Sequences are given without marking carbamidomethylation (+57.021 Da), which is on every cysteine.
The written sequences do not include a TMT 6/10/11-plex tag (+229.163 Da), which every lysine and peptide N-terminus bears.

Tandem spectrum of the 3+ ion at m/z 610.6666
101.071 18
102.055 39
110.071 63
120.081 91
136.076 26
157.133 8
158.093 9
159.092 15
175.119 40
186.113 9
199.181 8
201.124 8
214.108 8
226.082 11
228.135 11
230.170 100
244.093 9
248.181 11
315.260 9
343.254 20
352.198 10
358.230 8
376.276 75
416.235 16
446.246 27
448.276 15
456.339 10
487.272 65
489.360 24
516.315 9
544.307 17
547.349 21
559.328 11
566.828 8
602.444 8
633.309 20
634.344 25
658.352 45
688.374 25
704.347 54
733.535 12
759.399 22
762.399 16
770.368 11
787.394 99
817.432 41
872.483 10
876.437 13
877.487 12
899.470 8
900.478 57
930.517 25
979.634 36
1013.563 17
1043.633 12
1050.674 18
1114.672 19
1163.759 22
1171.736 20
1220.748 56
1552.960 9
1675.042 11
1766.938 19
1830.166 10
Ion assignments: [(102.055, "imm. E"), (110.071, "imm. H"), (120.081, "imm. F"), (158.093, "y1-NH3"), (159.092, "imm. W"), (175.119, "y1"), (230.170, "cleaved tag"), (358.230, "b2"), (516.315, "a3"), (544.307, "b3"), (633.309, "y5"), (658.352, "b4"), (704.347, "y6"), (759.399, "a5"), (770.368, "b5-NH3"), (787.394, "b5"), (817.432, "y7"), (872.483, "a6"), (900.478, "b6"), (930.517, "y8"), (1013.563, "b7")]
Suggested sequence: AGWNELLIASFSHR (very strong, 99%)
Modified residues: only the fixed ones
Theoretical neutral mass: 1828.9787 Da
Mass error: -0.4 ppm
Explained intensity: 50%
Bond coverage: 9 of 13
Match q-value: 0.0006
Observed mass: 1828.978 Da

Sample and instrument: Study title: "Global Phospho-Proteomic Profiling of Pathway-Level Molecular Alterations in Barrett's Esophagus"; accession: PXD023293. Sample: Homo sapiens. Experimental condition: material: esophageal biopsy; multiplexed: Barrett's esophagus, paired adjacent normal and non-Barrett's control biopsies. Enzymatic digestion was performed using trypsin. The mass spectrometer used for acquisition was Q Exactive HF-X. The software merged each recognised isotope cluster into one peak at charge 1.